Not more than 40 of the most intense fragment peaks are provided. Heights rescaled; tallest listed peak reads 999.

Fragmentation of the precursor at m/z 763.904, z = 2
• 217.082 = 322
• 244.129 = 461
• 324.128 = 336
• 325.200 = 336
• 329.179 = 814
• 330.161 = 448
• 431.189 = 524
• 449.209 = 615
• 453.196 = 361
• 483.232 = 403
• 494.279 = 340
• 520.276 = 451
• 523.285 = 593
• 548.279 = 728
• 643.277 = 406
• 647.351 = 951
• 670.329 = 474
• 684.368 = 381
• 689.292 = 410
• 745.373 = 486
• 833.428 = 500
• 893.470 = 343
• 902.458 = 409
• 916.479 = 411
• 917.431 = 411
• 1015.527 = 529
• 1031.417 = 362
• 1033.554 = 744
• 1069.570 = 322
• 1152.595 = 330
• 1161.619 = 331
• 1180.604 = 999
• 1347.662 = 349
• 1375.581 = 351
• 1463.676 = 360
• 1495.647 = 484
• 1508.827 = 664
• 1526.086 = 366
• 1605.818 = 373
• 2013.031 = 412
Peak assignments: y4 at 494.279; b4 at 449.209; b5 at 548.279; b6 at 647.351; b7 at 833.428; b9 at 1033.554; b10 at 1180.604; y3-H2O at 329.179; y3-NH3 at 330.161; b4-H2O at 431.189; b8-H2O at 902.458; b9-H2O at 1015.527
Candidates: {"VPDHVVWSLFNTL": "99%"}
Elemental formula: C73H107N17O19
Theoretical neutral mass: 1525.7929 Da
Share of listed intensity explained: 40%
Backbone bonds with an ion: 6 of 12
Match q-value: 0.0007
Precursor neutral mass: 1525.793 Da
Stretches of unproven order: V1-H4, S8-L9, N11-L13

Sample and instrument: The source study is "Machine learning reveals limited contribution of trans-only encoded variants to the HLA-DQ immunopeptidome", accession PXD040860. Taxon: Homo sapiens. The sample: run type: fraction series; strain: IHW09013; material: HLA-homozygous B lymphoblastoid cells; medium: RPMI with 15% fetal bovine serum and sodium pyruvate; extract: HLA-DQ-bound peptides (SPVL3 antibody affinity eluate); fraction: RP-HPLC fraction 27. Protease treatment was omitted before the peptides were measured. The peptides were measured on TripleTOF 5600.